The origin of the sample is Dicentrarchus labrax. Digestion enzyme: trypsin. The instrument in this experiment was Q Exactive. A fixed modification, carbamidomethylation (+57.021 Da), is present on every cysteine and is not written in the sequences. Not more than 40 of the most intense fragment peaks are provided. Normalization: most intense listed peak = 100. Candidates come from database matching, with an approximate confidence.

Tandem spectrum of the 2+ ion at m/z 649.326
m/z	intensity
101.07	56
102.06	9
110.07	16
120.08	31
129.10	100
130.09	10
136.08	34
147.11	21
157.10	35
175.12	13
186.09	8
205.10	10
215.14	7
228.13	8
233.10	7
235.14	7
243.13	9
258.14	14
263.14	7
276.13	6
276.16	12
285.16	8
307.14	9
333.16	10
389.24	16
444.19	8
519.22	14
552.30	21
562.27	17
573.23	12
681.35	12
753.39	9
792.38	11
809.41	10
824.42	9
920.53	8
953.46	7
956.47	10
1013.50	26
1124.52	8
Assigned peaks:
ion	m/z
y1	147.11
y2	276.16
y3	389.24
y4	552.30
y5	681.35
y6	809.41
y7	956.47
y8	1013.50
b2	157.10
b3	285.16
y1-NH3	130.09
y2-H2O	258.14
y6-NH3	792.38
y9-NH3	1124.52
y9-H2O 2+	562.27
a2	129.10
QG internal	186.09
LE-CO internal	215.14
VQ internal	228.13
LE internal	243.13
FQ internal	276.13
QGF internal	333.16
immonium Q	101.07
immonium E	102.06
immonium F	120.08
immonium Y	136.08
Proposed sequence: GVQGFQEYLEK
Certainty: 80%
Next best: GVQGFQEYIEK, probability 20%
These differ only by I and L, which have the same mass.
Neutral mass: 1296.637 Da